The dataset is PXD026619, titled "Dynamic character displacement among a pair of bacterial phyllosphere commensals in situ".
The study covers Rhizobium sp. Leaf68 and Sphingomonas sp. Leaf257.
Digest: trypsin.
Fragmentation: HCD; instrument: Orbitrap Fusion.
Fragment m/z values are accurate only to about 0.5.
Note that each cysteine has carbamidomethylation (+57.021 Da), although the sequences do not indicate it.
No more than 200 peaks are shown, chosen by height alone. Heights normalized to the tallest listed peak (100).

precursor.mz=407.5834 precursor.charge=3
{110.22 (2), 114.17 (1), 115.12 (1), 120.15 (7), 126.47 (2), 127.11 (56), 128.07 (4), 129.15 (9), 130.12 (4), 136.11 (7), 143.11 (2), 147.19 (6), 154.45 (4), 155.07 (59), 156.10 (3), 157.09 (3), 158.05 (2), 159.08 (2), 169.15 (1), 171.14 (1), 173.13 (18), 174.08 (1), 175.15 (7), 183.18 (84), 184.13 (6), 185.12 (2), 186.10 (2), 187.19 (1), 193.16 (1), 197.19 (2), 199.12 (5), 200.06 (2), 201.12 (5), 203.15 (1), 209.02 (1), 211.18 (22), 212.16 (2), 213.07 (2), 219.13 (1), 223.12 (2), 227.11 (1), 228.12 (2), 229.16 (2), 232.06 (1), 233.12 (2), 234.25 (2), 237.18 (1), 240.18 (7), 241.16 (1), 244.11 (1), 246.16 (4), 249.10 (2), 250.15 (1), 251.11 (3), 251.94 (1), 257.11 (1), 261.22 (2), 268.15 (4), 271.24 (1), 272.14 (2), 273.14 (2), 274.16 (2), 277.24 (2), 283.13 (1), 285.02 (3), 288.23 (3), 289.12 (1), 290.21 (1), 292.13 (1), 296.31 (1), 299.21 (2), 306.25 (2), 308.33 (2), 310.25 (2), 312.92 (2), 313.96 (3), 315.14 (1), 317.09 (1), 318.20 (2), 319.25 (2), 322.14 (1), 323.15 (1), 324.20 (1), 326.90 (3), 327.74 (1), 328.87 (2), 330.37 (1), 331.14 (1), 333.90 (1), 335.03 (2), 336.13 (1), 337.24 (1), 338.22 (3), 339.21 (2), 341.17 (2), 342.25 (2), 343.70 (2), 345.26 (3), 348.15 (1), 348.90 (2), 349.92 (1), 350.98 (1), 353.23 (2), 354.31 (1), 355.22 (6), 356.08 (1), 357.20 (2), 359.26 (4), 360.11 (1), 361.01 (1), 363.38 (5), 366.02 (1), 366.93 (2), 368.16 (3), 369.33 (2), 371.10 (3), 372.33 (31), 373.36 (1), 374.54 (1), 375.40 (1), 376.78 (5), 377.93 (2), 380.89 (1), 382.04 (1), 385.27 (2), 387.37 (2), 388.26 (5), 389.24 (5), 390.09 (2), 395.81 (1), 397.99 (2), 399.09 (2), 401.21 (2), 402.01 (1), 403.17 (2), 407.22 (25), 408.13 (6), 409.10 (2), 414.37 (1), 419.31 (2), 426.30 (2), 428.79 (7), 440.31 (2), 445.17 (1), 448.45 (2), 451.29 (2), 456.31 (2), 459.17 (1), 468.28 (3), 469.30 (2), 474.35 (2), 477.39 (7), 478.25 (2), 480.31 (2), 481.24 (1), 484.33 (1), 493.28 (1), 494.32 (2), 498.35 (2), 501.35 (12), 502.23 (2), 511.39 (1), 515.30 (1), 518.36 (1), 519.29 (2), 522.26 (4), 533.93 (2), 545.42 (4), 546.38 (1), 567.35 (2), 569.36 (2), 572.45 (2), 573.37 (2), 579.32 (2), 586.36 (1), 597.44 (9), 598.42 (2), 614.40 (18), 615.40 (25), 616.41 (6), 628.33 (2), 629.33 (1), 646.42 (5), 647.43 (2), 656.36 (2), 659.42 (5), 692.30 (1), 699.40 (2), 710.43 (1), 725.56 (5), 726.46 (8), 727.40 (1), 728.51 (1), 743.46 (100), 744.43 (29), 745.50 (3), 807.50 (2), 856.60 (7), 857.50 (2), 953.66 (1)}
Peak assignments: a2 = 127.11; y1-18 = 129.15; y1 = 147.19; b2 = 155.07; b4^2 = 183.18; b3 = 268.15; y6^2 = 372.33; y3 = 389.24; y4 = 545.42; y4 iso1 = 546.38; y5 = 646.42; y5 iso1 = 647.43; y6 = 743.46; y6 iso1 = 744.43; y7 = 856.60; y7 iso1 = 857.50
Proposed sequence: GPIPLPTRIEK
ID confidence: firm
Other candidates: none in contention
Mods: none | Intensity explained: 44% | Cleavages seen: 8 of 10 | Source protein: Small ribosomal subunit protein uS10 (rpsJ, A0A147HZQ3)